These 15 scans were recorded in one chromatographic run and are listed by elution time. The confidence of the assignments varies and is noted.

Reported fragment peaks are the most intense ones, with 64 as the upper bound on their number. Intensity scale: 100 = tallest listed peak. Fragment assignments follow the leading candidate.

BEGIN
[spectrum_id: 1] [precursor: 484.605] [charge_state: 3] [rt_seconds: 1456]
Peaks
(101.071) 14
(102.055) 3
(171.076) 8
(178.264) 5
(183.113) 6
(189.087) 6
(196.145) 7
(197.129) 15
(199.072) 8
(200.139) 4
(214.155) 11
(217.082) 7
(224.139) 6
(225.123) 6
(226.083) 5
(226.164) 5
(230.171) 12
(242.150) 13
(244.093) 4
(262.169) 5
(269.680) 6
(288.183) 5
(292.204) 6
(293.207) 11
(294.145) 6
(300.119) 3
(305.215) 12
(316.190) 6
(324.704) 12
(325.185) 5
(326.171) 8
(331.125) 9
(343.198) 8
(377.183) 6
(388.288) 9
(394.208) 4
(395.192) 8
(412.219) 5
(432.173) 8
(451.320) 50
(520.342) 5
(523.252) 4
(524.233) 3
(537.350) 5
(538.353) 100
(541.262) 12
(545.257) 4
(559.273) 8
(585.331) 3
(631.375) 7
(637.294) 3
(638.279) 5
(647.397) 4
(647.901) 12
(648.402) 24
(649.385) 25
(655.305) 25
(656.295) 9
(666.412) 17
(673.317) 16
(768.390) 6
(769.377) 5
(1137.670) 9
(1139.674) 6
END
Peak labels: y1 451.320; y1(2+) 226.164; y2 538.353; y2(2+) 269.680; y3 666.412; b2 242.150; b3 343.198; b5 559.273; b6 673.317; y2-H2O 520.342; y3-H2O 648.402; y3-NH3 649.385; y3-H2O(2+) 324.704; b2-H2O 224.139; b2-NH3 225.123; b3-H2O 325.185; b3-NH3 326.171; b4-H2O 412.219; b5-H2O 541.262; b6-H2O 655.305; b6-NH3 656.295; b7-H2O 768.390; b7-NH3 769.377; a1 101.071; a2 214.155; int. TS-H2O 171.076; int. TS 189.087; int. SE-H2O 199.072; int. SE 217.082; int. EN-H2O 226.083; int. EN 244.093; int. SEN 331.125; int. TSEN 432.173; imm E 102.055; whole tag 305.215
Likeliest peptide: QLTSENLQSK(tmtpro) - 0.99
PTMs: a TMTpro tag on K10
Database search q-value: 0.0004
Taxon: Mus musculus
Order not shown by the fragments: Q1-L2, S4-E5

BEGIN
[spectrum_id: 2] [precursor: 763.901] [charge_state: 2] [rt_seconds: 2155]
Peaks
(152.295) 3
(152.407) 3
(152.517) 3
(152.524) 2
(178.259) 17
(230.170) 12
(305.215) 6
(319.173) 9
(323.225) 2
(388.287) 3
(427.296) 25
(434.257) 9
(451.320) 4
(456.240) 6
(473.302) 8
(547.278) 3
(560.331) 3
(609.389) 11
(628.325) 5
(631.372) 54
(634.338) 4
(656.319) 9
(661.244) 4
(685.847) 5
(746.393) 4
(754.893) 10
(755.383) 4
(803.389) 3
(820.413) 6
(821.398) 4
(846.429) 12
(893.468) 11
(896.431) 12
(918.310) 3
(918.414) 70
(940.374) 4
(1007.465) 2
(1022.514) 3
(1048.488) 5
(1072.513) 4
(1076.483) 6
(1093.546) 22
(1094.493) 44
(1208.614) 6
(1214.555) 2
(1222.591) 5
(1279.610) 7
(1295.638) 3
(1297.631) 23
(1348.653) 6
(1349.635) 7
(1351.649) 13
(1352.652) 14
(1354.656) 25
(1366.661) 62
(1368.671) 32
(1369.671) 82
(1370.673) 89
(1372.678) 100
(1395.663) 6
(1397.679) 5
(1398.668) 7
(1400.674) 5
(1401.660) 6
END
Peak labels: y1 451.320; y3 609.389; y4 746.393; y5 893.468; y6 1022.514; y7 1093.546; y7(2+) 547.278; b1 434.257; b3 634.338; b5 918.414; b7 1076.483; a7 1048.488; parent-H2O(2+) 754.893; parent-NH3(2+) 755.383; whole tag 305.215
Likeliest peptide: (tmtpro)-EAEFDASK(tmtpro) with a sodium ion in place of a proton (+21.982 Da) (unlocalised) - 0.90
Taxon: Mus musculus

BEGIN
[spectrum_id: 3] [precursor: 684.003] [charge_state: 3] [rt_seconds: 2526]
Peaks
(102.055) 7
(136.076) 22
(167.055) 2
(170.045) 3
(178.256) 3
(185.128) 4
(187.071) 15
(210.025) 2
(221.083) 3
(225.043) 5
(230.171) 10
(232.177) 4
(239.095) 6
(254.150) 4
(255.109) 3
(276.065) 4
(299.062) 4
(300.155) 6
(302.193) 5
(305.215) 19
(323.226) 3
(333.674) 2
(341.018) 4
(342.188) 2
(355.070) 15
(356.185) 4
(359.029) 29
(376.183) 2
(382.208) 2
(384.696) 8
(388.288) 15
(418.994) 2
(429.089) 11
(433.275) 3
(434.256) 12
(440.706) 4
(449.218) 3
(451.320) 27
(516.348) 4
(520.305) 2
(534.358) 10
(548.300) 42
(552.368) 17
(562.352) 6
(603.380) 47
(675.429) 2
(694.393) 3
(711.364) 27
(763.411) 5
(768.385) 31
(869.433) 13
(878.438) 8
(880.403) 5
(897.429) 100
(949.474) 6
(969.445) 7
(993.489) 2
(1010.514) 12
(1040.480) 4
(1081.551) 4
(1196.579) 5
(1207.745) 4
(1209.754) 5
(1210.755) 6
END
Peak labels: y1 451.320; y2 534.358; y3 694.393; y5 969.445; y6 1040.480; b1 434.256; b2 548.300; b3 711.364; b4 768.385; b5 897.429; b6 1010.514; b7 1081.551; b8 1196.579; y2-H2O 516.348; b5-NH3 880.403; b6-NH3 993.489; a2 520.305; a5 869.433; int. LA 185.128; int. GE 187.071; int. DC(cam) 276.065; int. GEL 300.155; imm E 102.055; imm Y 136.076; whole tag 305.215
Likeliest peptide: (tmtpro)-ENYGELADC(cam)C(cam)T(-h2o)K(tmtpro) - 0.80 / (tmtpro)-ENYGELAD(-h2o)C(cam)C(cam)TK(tmtpro) - 0.05
Taxon: Mus musculus

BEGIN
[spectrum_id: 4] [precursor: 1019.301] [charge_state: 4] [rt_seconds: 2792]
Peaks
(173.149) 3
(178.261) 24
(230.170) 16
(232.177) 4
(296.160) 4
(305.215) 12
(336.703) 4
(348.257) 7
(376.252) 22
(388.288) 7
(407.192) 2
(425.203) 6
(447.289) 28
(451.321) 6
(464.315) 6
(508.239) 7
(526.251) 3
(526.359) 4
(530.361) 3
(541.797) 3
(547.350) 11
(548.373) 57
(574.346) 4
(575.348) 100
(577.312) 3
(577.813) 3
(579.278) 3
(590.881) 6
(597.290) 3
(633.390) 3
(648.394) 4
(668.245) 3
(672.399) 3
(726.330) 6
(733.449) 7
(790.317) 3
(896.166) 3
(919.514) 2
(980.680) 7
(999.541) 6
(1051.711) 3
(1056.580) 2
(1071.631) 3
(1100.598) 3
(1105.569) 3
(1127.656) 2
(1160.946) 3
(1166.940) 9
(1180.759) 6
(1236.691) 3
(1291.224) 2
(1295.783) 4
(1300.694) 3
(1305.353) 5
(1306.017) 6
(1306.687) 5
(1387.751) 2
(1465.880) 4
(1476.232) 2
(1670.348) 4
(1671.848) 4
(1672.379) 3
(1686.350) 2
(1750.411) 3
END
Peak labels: y1 451.321; y2 548.373; y3 980.680; y4 1051.711; y4(2+) 526.359; y5 1180.759; y5(2+) 590.881; y6 1295.783; y6(2+) 648.394; y8 1465.880; y8(2+) 733.449; y11(2+) 1071.631; y16(3+) 896.166; y24(3+) 1166.940; b1 376.252; b2 447.289; b3 575.348; b4 672.399; b7 999.541; b8 1100.598; y2-H2O 530.361; y15-H2O(2+) 1291.224; a1 348.257; a3 547.350; int. PPT 296.160; int. PPTE 425.203; int. PPTET 526.251; int. PPTETA 597.290; int. EAK(tmtpro) 633.390; whole tag 305.215
Likeliest peptide: (tmtpro)-AAQPPTETAESSQAEEEK(tmtpro)DAVDEAK(tmtpro)PK(tmtpro) selected as M+1 - 0.80 / (tmtpro)-AAQPPTETAESSQ(deam)AEEEK(tmtpro)DAVDEAK(tmtpro)PK(tmtpro) - 0.05
Taxon: Mus musculus

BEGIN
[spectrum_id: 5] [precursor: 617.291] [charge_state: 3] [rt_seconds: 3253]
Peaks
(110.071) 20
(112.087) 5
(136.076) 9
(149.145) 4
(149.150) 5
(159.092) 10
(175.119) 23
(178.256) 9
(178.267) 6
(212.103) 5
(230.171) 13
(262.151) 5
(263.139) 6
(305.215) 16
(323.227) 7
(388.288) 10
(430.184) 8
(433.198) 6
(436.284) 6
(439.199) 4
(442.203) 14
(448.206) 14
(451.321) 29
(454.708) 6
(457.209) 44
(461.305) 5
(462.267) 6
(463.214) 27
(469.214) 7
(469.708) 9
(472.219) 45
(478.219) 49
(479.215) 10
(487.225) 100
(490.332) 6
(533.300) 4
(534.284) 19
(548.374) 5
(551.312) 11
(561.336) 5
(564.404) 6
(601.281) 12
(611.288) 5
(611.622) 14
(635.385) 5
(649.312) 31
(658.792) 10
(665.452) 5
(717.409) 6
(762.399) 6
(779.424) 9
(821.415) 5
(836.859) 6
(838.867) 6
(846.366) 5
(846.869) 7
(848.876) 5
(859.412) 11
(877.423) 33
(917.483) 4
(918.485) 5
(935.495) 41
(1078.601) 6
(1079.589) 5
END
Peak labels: y1 175.119; y2 262.151; y4 462.267; y5 561.336; y8 935.495; y10(2+) 601.281; y11(2+) 658.792; b3 534.284; b4 649.312; b5 762.399; y7-NH3 821.415; y8-H2O 917.483; parent-H2O(3+) 611.288; imm R-NH3 112.087; imm Y 136.076; whole tag 305.215; y8-H2O iso1 918.485
Likeliest peptide: (tmtpro)-GGDDLDPNYVLSSR plus a calcium ion in place of two protons (+37.947 Da), site not determined - 0.90

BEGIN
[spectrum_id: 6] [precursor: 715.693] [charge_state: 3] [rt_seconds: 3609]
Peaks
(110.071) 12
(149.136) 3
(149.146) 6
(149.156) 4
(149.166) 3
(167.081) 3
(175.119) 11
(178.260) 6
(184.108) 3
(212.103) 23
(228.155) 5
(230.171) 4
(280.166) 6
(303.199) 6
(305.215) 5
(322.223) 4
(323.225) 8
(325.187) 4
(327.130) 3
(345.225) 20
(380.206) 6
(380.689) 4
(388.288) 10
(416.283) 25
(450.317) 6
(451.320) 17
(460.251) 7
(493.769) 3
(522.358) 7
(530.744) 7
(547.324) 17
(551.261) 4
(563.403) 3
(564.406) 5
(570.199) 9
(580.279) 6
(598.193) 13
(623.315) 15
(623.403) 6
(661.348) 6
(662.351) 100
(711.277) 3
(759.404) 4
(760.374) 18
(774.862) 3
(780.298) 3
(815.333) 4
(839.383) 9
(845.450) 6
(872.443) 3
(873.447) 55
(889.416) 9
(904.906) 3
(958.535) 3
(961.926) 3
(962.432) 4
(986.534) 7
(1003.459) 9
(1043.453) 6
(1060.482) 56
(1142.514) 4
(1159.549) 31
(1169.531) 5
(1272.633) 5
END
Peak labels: y1 175.119; y3 345.225; y4 460.251; y5 623.315; y6 760.374; y6(2+) 380.689; y7 889.416; y8 1003.459; y9 1060.482; y9(2+) 530.744; y10 1159.549; y10(2+) 580.279; y11 1272.633; b3 662.351; b4 759.404; b5 873.447; b6 986.534; y9-NH3 1043.453; y10-NH3 1142.514; b2-H2O 547.324; a5 845.450; a6 958.535; int. PN-CO 184.108; int. PN 212.103; int. PNI 325.187; imm H 110.071; whole tag 305.215
Likeliest peptide: (tmtpro)-IM(ox)D(-h2o)PNIVGNEHYDVAR - 0.40

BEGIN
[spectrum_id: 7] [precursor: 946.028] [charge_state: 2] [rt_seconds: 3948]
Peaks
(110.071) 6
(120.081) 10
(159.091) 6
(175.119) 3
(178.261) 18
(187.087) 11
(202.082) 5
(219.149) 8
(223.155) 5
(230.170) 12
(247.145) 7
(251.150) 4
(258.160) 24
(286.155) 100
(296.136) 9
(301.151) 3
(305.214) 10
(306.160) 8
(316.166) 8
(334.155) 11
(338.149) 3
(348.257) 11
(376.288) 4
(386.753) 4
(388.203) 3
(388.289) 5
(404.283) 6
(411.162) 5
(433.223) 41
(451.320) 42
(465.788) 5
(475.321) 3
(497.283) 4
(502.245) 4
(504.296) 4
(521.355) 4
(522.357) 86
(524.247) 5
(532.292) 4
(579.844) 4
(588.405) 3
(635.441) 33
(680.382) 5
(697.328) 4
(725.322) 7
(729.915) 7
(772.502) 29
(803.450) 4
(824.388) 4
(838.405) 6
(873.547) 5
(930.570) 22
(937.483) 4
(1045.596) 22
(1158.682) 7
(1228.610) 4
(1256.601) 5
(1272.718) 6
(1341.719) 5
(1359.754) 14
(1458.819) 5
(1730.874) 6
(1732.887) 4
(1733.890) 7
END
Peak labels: y1 451.320; y2 522.357; y3 635.441; y4 772.502; y5 873.547; y6 930.570; y7 1045.596; y8 1158.682; y8(2+) 579.844; y9 1272.718; y10 1359.754; y10(2+) 680.382; y11 1458.819; y11(2+) 729.915; y12(2+) 803.450; b2 286.155; b3 433.223; b4 532.292; b11 1256.601; a2 258.160; a4 504.296; a11 1228.610; int. SN 202.082; int. FV-CO 219.149; int. HI-CO 223.155; int. FV 247.145; int. HI 251.150; int. GTH 296.136; int. VSN 301.151; int. WF-CO 306.160; int. WF 334.155; int. DGTH 411.162; imm H 110.071; imm F 120.081; imm W 159.091; whole tag 305.214
Likeliest peptide: VWFVSNIDGTHIAK(tmtpro) - 0.99
PTMs: a TMTpro tag on K14
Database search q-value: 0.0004
Order not shown by the fragments: V1-W2

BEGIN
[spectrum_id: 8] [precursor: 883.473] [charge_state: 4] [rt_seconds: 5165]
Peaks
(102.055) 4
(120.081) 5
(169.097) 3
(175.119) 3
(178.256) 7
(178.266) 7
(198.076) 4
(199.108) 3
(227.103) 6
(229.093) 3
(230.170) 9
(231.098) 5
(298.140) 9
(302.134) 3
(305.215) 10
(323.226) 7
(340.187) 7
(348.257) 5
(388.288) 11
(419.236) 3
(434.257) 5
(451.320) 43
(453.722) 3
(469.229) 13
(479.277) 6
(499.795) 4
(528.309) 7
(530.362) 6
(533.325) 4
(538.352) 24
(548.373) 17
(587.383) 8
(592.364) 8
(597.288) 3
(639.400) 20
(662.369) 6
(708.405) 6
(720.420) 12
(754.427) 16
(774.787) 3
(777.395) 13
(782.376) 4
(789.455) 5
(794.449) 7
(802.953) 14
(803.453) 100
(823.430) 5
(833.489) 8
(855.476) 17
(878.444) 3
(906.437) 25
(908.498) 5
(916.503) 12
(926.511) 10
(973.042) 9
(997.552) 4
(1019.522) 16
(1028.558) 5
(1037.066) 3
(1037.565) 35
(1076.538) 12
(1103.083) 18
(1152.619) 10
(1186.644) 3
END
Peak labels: y1 451.320; y2 538.352; y3 639.400; y4 754.427; y5 855.476; y6 926.511; y7 997.552; b1 434.257; b2 533.325; b3 662.369; b4 777.395; b5 906.437; b6 1019.522; b7 1076.538; b9(2+) 803.453; b11(2+) 916.503; b12(2+) 973.042; b13(2+) 1037.565; b14(2+) 1103.083; b15(2+) 1152.619; y5-H2O(2+) 419.236; y6-H2O 908.498; b9-H2O(2+) 794.449; b13-H2O(2+) 1028.558; a5 878.444; int. PQ(deam)-CO 199.108; int. PQ(deam) 227.103; int. TE 231.098; int. TEA 302.134; int. PQ(deam)L 340.187; int. PQ(deam)LE 469.229; int. PK(tmtpro) 530.362; int. GPK(tmtpro) 587.383; imm E 102.055; whole tag 305.215
Likeliest peptide: (tmtpro)-EVEDELGPK(tmtpro)PQ(deam)LEMVTEAATDTSK(tmtpro) - 0.95
PTMs: a TMTpro tag on the N-terminus, a TMTpro tag on K9, deamidation on Q11 and a TMTpro tag on K24
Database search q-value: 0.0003
Taxon: Mus musculus
Order not shown by the fragments: P8-K9, P10-Q11, T16-E17

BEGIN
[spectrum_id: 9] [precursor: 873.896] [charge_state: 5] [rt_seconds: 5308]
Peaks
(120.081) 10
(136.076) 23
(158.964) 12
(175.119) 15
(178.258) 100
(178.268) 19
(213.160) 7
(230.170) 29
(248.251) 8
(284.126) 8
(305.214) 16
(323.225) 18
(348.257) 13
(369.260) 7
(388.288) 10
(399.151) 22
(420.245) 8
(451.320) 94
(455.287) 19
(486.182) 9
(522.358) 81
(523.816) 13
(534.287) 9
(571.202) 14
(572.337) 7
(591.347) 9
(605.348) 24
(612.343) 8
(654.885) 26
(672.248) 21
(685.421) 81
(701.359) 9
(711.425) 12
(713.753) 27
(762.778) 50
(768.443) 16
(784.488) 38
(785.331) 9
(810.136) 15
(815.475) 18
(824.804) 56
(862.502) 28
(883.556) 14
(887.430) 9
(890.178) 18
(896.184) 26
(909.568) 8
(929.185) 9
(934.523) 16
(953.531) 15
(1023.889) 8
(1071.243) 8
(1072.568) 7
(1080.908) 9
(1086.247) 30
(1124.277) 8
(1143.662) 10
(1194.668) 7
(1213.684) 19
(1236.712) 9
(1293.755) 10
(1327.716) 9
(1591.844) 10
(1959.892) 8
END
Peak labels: y1 451.320; y2 522.358; y3 685.421; y4 784.488; y5 883.556; b1(2+) 369.260; b3 909.568; b3(2+) 455.287; b4(2+) 523.816; b5(2+) 605.348; b6(2+) 654.885; b7(2+) 711.425; b8(2+) 768.443; b11(3+) 713.753; b12(2+) 1143.662; b12(3+) 762.778; b13(2+) 1236.712; b13(3+) 824.804; b14(3+) 862.502; b15(3+) 896.184; b16(3+) 934.523; b17(3+) 953.531; b21(3+) 1086.247; b24(3+) 1194.668; int. VL 213.160; int. PDA 284.126; int. PDAD 399.151; imm F 120.081; imm Y 136.076; whole tag 305.214
Likeliest peptide: (tmtpro)-K(tmtpro)GDHYVLNGNK(tmtpro)FWITN(deam)GPDADILVVYAK(tmtpro) - 0.70 / (tmtpro)-K(tmtpro)GDHYVLNGNK(tmtpro)FWITNGPDADILVVYAK(tmtpro) selected as M+1 - 0.10
Taxon: Mus musculus

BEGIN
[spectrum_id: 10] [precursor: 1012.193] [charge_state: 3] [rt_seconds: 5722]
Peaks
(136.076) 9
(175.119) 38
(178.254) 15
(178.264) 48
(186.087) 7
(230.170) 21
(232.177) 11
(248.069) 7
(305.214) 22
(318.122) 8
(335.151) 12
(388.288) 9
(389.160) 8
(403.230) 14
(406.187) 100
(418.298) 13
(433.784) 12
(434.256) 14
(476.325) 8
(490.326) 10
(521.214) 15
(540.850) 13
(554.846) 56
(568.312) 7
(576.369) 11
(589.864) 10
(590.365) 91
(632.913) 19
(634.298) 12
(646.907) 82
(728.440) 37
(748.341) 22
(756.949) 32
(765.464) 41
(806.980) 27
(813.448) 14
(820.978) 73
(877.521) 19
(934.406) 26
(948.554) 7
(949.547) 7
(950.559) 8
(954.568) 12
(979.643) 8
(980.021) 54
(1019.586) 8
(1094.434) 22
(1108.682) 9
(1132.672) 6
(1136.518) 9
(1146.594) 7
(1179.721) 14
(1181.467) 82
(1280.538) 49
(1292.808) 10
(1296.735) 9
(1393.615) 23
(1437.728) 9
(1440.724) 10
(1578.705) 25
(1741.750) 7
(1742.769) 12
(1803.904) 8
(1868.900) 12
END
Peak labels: y1 175.119; y2 335.151; y3 406.187; y4 521.214; y5 634.298; y6 748.341; y8 934.406; y9 1094.434; y10 1181.467; y11 1280.538; y12 1393.615; y14 1578.705; y15 1741.750; b1 434.256; b2(2+) 433.784; b3 979.643; b3(2+) 490.326; b4 1108.682; b4(2+) 554.846; b5 1179.721; b5(2+) 590.365; b6 1292.808; b6(2+) 646.907; b7(2+) 728.440; b8(2+) 756.949; b9(2+) 820.978; b10(2+) 877.521; y2-NH3 318.122; y3-NH3 389.160; int. GQ 186.087; int. SC(cam) 248.069; imm Y 136.076; whole tag 305.214
Likeliest peptide: (tmtpro)-EK(tmtpro)LEALYGQLVSC(cam)GENLDAC(cam)R selected as M+1 - 0.99
PTMs: a TMTpro tag on the N-terminus, a TMTpro tag on K2, carbamidomethylation on C13 and carbamidomethylation on C20
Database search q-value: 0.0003
Taxon: Mus musculus
Order not shown by the fragments: G14-E15

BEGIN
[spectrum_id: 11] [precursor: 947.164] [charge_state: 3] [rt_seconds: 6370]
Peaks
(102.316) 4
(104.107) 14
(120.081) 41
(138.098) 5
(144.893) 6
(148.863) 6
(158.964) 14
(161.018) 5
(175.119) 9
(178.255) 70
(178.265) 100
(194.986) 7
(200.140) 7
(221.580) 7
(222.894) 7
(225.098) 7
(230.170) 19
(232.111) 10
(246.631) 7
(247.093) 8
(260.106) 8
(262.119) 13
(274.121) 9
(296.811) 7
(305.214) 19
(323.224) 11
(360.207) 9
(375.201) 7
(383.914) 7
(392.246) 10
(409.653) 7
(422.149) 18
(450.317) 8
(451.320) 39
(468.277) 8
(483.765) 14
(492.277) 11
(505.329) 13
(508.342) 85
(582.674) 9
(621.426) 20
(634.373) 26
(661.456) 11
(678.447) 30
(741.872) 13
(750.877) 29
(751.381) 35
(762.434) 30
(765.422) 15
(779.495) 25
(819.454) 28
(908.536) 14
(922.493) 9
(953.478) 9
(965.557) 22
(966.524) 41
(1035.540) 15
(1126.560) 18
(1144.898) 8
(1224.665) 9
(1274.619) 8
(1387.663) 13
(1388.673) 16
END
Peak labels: y1 451.320; y2 508.342; y3 621.426; y4 678.447; y5 779.495; y6 908.536; y7 965.557; y9 1224.665; b1 392.246; b2 505.329; b3 634.373; b4 762.434; b5 819.454; b6 966.524; b7 1126.560; b9 1387.663; int. C(cam)V-CO 232.111; int. C(cam)V 260.106; int. FN 262.119; int. LC(cam) 274.121; int. FNI 375.201; int. C(cam)FN 422.149; imm F 120.081; whole tag 305.214; b9 iso1 1388.673
Likeliest peptide: (tmtpro)-SIEQGFC(cam)FNILC(cam)VGETGIGK(tmtpro) selected as M+2 - 0.95
PTMs: a TMTpro tag on the N-terminus, carbamidomethylation on C7, carbamidomethylation on C12 and a TMTpro tag on K20
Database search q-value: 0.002
Taxon: Mus musculus
Order not shown by the fragments: F8-N9, C12-V13

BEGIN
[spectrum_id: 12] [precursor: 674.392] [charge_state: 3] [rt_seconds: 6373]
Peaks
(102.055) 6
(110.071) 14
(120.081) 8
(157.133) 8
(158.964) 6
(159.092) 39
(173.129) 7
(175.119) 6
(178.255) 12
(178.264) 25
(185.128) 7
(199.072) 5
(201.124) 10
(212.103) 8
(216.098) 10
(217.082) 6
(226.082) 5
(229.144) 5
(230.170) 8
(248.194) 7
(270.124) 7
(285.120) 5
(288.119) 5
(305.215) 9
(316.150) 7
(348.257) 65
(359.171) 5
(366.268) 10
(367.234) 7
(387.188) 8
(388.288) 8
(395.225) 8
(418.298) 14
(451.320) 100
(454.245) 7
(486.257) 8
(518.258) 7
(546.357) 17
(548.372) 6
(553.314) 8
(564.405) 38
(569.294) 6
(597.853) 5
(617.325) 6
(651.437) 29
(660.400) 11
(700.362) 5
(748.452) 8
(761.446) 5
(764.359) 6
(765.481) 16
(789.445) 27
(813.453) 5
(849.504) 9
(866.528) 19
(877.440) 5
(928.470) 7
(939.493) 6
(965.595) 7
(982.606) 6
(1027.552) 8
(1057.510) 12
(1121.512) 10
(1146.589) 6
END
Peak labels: y1 451.320; y2 564.405; y3 651.437; y4 765.481; y5 866.528; y6 965.595; b2 185.128; y4-NH3 748.452; y5-NH3 849.504; b4-H2O 454.245; b5-H2O 553.314; b9-H2O 939.493; a2 157.133; int. ASE 288.119; int. SEV 316.150; int. AWT 359.171; int. VASE 387.188; imm E 102.055; imm W 159.092; whole tag 305.215
Likeliest peptide: LAWTVVASEVVTNSLK(tmtpro) - 0.90
PTMs: a TMTpro tag on K16
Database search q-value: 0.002
Taxon: Mus musculus
Order not shown by the fragments: L1-A2, W3-V10

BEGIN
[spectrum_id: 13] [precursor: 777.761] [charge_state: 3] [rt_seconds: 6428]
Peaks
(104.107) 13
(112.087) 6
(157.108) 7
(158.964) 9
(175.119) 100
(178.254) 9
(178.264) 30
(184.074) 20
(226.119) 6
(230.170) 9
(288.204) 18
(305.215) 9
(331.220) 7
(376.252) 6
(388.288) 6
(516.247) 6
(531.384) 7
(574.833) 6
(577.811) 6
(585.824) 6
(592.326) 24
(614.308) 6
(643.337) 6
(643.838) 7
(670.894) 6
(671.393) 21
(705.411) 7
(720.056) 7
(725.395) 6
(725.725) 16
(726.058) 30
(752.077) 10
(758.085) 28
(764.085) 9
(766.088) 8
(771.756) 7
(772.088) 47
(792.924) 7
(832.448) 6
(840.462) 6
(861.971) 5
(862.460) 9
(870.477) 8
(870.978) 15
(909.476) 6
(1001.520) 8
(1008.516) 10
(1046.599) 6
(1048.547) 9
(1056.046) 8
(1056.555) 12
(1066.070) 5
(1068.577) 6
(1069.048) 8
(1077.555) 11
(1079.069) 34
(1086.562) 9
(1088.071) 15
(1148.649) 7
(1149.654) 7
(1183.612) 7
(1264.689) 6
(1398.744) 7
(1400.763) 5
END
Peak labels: y1 175.119; y2 331.220; y10 1148.649; y10(2+) 574.833; y11(2+) 643.337; y15(2+) 870.477; b1 376.252; b3 592.326; b4 705.411; b7 1046.599; b8 1183.612; b17(2+) 1079.069; y1-H2O 157.108; y7-NH3 832.448; y15-NH3(2+) 861.971; parent-H2O(3+) 771.756; parent-NH3(3+) 772.088; imm R-NH3 112.087; whole tag 305.215; y11(2+) iso1 643.838; y15(2+) iso1 870.978; y10 iso1 1149.654
Likeliest peptide: (tmtpro)-ATDLLLDDSLVSLFGNRR with a sodium ion in place of a proton (+21.982 Da); the site is not settled - 0.40

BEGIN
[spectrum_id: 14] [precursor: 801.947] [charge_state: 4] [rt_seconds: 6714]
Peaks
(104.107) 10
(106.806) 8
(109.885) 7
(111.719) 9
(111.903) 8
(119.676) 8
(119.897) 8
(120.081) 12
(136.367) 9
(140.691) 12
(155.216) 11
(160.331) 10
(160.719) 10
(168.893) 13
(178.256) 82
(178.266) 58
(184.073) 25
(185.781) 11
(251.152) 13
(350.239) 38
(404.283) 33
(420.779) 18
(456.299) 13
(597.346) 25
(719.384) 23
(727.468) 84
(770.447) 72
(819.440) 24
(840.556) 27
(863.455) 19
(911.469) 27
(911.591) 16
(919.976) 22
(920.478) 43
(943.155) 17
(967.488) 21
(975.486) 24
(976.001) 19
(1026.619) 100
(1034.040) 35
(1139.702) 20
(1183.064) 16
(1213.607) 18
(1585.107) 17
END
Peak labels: y7(2+) 597.346; y9(2+) 719.384; y11(2+) 819.440; y13(2+) 919.976; b1 404.283; b4 727.468; b5 840.556; b6 911.591; b7 1026.619; b8 1139.702; y13-NH3(2+) 911.469; y14-NH3(2+) 975.486; y13(2+) iso1 920.478
Likeliest peptide: (tmtpro)-VVE(-h2o)LLADIVQNSSLEDSQIEK(tmtpro)ER - 0.40

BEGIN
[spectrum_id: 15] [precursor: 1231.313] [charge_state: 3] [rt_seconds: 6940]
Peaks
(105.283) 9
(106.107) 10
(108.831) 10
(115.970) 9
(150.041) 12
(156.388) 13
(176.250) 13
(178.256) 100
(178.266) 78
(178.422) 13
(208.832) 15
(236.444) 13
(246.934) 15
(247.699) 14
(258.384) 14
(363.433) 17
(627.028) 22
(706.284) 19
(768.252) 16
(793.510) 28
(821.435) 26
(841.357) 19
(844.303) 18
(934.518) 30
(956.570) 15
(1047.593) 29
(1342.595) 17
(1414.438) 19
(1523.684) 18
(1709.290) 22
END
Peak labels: y5 793.510; y6 956.570; b5 821.435; b6 934.518; b7 1047.593
Likeliest peptide: (tmtpro)-DSNTVLLPSNPSDVTSMVAQAM(ox)GVYGALTK(tmtpro) selected as M+1 - 0.30 / (tmtpro)-DSNTVLLPSNPSDVTSM(ox)VAQAMGVYGALTK(tmtpro) selected as M+1 - 0.20

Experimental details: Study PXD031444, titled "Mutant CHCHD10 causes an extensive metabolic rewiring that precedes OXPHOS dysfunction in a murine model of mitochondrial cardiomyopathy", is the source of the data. Species: Mus musculus. Heart tissue was minced, homogenized and lysed in 9 M urea, 50 mM Tris pH 8 with phosphatase and protease inhibitors. LC-MS/MS was run on an Orbitrap Fusion Lumos. Recorded for this sample: material: heart. Peptides were generated by digestion with trypsin. Note that the data were acquired on Orbitrap Fusion Lumos with HCD fragmentation.